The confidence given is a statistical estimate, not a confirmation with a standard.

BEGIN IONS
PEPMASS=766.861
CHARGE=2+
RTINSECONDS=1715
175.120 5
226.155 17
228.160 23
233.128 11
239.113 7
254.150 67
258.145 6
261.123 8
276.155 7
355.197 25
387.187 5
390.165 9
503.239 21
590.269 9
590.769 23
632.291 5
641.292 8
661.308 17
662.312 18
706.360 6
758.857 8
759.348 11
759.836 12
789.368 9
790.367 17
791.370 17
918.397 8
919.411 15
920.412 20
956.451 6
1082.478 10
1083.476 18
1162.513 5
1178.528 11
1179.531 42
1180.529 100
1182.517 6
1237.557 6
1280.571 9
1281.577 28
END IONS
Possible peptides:
#1 (+26)-INTPYEQGTPC(cam)AR (highly likely, 85%)
PTMs: an acetaldehyde adduct on the N-terminus and carbamidomethylation on C11; Calculated monoisotopic mass: 1531.7089 Da; Share of listed intensity explained: 28%; Backbone bonds with an ion: 6 of 12; Precursor neutral mass: 1531.707 Da; Residues whose order the peaks leave open: I1-N2, P4-E6, G8-T9, P10-A12
Fragment ions: 175.120 [y1]; 226.155 [a2]; 254.150 [b2]; 355.197 [b3]; 390.165 [PYE internal]; 503.239 [y4]; 661.308 [y6]; 789.368 [y7]; 1178.528 [y10]

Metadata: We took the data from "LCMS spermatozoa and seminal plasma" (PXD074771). The sample comes from Equus caballus. Sample conditions: material: spermatozoa (semen pellet). Digested with trypsin. Fragment spectra were generated by HCD and measured on Q Exactive HF.